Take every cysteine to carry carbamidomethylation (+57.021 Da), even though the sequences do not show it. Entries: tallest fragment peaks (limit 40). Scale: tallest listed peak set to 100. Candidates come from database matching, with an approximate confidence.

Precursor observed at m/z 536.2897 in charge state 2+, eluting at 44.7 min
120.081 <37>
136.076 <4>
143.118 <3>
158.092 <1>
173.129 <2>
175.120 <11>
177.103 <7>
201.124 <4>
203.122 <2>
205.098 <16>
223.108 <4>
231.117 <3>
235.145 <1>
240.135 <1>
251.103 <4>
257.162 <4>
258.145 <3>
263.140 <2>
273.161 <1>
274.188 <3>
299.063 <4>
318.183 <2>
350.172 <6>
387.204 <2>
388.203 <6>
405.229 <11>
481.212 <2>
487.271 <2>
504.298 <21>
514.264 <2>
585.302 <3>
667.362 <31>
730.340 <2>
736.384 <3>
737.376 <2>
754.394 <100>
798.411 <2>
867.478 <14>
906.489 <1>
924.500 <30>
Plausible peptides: {"FGISYVMVR": "99%"}
Molecular formula: C50H78N12O12S
Error: +6.1 ppm
Intensity explained: 95%
Order not fixed by the main ion series: none
Peak annotations: 120.081 = F immonium, 136.076 = Y immonium, 158.092 = y1-NH3, 173.129 = int(IS-CO), 175.120 = y1, 177.103 = a2, 201.124 = int(IS), 203.122 = int(VM-CO), 205.098 = b2, 223.108 = int(SY-CO), 231.117 = int(VM), 235.145 = int(YV-CO), 240.135 = int(GIS-H2O), 251.103 = int(SY), 257.162 = y2-NH3, 258.145 = int(GIS), 263.140 = int(YV), 274.188 = y2, 318.183 = b3, 350.172 = int(SYV), 387.204 = b4-H2O, 388.203 = y3-NH3, 405.229 = y3, 481.212 = int(SYVM), 487.271 = y4-NH3, 504.298 = y4, 667.362 = y5, 736.384 = y6-H2O, 754.394 = y6, 867.478 = y7, 906.489 = y8-H2O, 924.500 = y8

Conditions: The sample analysed here came from Homo sapiens. Precursor fragmentation: HCD.